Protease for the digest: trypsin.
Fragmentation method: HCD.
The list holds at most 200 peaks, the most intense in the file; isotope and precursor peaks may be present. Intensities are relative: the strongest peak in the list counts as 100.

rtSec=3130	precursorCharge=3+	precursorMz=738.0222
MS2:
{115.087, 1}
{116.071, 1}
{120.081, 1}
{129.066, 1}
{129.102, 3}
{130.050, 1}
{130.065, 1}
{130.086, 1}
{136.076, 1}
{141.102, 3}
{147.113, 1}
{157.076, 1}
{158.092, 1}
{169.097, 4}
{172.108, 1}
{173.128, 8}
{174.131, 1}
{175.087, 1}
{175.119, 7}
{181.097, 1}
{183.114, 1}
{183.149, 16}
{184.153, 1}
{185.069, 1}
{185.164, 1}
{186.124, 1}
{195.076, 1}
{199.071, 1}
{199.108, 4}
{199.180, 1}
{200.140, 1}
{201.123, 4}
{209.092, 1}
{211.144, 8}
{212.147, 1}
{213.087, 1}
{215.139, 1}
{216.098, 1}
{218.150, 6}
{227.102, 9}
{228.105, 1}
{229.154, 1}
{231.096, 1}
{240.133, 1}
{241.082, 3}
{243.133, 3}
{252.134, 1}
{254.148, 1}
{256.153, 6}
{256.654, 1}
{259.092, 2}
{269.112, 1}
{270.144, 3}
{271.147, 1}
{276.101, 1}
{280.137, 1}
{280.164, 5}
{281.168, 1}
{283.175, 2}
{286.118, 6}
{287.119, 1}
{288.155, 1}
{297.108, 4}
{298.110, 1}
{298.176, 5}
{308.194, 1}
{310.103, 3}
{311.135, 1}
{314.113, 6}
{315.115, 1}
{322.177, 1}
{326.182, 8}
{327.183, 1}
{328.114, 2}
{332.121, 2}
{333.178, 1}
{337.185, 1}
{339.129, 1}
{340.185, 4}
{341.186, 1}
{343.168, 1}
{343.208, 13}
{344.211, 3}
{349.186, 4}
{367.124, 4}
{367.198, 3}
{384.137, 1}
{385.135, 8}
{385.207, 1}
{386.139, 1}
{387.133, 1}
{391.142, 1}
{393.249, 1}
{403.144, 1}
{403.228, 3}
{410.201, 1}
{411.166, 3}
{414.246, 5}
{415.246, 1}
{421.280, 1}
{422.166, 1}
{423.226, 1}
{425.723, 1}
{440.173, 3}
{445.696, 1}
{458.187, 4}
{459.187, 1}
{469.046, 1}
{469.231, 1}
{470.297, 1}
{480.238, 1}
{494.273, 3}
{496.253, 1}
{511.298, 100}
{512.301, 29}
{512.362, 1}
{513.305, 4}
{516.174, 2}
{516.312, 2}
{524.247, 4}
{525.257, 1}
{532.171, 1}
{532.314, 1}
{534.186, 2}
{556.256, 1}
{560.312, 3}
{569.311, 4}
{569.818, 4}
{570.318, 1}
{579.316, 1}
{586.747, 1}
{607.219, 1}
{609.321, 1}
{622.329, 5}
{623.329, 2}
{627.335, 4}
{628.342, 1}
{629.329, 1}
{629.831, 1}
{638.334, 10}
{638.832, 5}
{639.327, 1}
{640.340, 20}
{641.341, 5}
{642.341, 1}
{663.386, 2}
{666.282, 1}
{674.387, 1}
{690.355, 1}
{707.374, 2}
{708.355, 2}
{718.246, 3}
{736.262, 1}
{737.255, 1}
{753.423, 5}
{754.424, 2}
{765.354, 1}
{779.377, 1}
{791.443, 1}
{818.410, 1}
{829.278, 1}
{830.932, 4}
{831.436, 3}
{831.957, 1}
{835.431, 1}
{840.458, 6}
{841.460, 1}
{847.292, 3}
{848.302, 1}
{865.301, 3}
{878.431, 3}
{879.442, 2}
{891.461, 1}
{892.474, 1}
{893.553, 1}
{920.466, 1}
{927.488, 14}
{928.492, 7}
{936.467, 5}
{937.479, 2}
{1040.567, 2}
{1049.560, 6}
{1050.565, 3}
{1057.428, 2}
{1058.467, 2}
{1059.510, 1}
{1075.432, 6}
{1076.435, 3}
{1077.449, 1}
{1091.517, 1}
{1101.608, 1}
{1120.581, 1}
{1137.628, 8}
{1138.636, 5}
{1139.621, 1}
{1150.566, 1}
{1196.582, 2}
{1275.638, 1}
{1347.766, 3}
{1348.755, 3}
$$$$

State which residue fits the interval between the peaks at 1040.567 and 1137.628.
Taking the difference yields 97.061, in agreement with proline (P), residue mass 97.053.

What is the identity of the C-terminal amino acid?
R, that is, arginine.

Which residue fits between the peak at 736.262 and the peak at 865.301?
Peak-to-peak difference 129.039; matches glutamate (E), residue mass 129.043.

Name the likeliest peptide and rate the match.
EESGM(+15.99)WEPLPLSSLEPAPAR (prob. 95%)

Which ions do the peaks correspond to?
{"511.30": "y5", "512.30": "y5 isotope", "640.34": "y6", "183.15": "PL-CO internal", "927.49": "y9", "343.21": "y3", "227.10": "EP internal", "385.14": "b4-H2O", "211.14": "PL internal", "1137.63": "y11", "173.13": "LS-CO internal", "326.18": "y3-NH3", "175.12": "y1", "928.49": "y9 isotope", "1075.43": "b9", "840.46": "y8", "256.15": "y5 2+", "641.34": "y6 isotope", "753.42": "y7", "622.33": "y6-H2O", "414.25": "y4", "298.18": "PLS internal", "280.16": "PLS-H2O internal", "1138.64": "y11 isotope", "340.19": "EPL internal", "627.34": "PLSSLE internal", "169.10": "PA internal", "513.31": "y5 2nd isotope", "201.12": "LS internal", "569.31": "y11 2+", "199.11": "EP-CO internal", "1076.44": "b9 isotope", "141.10": "PA-CO internal", "243.13": "LE internal", "1347.77": "y13", "270.14": "LSS-H2O internal", "865.30": "b7", "494.27": "y5-NH3", "847.29": "b7-H2O", "344.21": "y3 isotope", "718.25": "b6-H2O", "241.08": "b2-H2O", "560.31": "y11-H2O 2+", "259.09": "b2", "754.42": "y7 isotope", "1057.43": "b9-H2O", "1040.57": "y10", "328.11": "b3-H2O", "623.33": "y6-H2O isotope", "184.15": "PL-CO internal isotope", "215.14": "LE-CO internal", "848.30": "b7-H2O isotope", "532.17": "b5-H2O", "256.65": "y5 2+ isotope", "736.26": "b6", "841.46": "y8 isotope", "327.18": "y3-NH3 isotope", "209.09": "EP-H2O internal", "386.14": "b4-H2O isotope", "231.10": "a2", "172.11": "y3 2+", "288.16": "LSS internal", "421.28": "PLPL internal", "308.19": "PLP internal", "674.39": "y13 2+", "228.11": "EP internal isotope", "212.15": "PL internal isotope", "415.25": "y4 isotope", "174.13": "LS-CO internal isotope", "391.14": "GM(+15.99)W internal", "385.21": "PLSS internal", "337.19": "PAPA internal", "628.34": "PLSSLE internal isotope", "642.34": "y6 2nd isotope", "341.19": "EPL internal isotope", "403.14": "b4", "271.15": "LSS-H2O internal isotope", "281.17": "PLS-H2O internal isotope", "322.18": "EPL-H2O internal", "183.11": "LS-H2O internal", "158.09": "y1-NH3", "240.13": "APA internal"}

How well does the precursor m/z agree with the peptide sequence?
The theoretical value, m/z 738.0245, yields a relative error of -3.2 ppm.

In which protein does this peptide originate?
Mitogen-activated protein kinase kinase kinase 14 (MAP3K14, Q99558), residues 735 to 754.